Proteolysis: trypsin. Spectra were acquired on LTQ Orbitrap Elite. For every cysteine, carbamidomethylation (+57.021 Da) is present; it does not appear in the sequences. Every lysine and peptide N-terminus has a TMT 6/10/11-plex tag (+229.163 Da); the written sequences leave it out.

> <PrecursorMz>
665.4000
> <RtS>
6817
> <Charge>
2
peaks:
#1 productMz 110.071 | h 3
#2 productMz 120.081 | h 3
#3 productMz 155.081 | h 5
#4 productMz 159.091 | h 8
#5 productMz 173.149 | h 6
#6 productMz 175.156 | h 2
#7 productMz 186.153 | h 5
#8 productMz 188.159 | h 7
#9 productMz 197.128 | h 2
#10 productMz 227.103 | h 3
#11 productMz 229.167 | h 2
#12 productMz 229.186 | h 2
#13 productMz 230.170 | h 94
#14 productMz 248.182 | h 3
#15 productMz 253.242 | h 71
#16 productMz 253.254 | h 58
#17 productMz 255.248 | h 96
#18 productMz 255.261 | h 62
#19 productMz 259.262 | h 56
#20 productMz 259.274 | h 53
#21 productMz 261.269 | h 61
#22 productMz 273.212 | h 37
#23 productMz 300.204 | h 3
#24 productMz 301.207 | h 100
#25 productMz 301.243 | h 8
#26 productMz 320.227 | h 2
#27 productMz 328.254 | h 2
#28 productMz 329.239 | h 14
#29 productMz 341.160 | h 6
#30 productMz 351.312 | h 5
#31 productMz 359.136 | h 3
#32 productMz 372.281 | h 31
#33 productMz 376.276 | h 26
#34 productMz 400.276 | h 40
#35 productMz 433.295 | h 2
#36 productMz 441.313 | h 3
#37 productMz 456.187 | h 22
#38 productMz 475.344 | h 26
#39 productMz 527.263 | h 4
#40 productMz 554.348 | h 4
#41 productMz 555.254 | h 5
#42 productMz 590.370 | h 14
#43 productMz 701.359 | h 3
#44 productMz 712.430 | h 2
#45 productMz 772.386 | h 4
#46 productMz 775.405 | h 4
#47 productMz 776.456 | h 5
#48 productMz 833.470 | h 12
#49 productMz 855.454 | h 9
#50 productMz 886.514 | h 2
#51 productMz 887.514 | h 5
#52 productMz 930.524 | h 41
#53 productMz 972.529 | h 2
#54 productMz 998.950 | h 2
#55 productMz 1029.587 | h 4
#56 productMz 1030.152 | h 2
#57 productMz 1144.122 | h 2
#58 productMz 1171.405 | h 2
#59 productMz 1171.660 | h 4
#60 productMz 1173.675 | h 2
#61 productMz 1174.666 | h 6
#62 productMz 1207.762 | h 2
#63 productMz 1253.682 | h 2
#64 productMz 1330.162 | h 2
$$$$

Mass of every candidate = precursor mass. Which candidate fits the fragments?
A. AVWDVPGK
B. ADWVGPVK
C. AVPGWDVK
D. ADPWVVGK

C - AVPGWDVK. Matched b and y ions: 6 for A, 5 for B, 11 for C and 4 for D.

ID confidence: 99%
Fragment ions: 159.091 (imm W) | 230.170 (cleaved tag) | 273.212 (a1) | 301.207 (b1) | 341.160 (int PGW) | 359.136 (int GWD) | 372.281 (a2) | 376.276 (y1) | 400.276 (b2) | 456.187 (int PGWD) | 475.344 (y2) | 554.348 (b4) | 555.254 (int PGWDV) | 590.370 (y3) | 776.456 (y4) | 833.470 (y5) | 855.454 (b6) | 930.524 (y6) | 1029.587 (y7)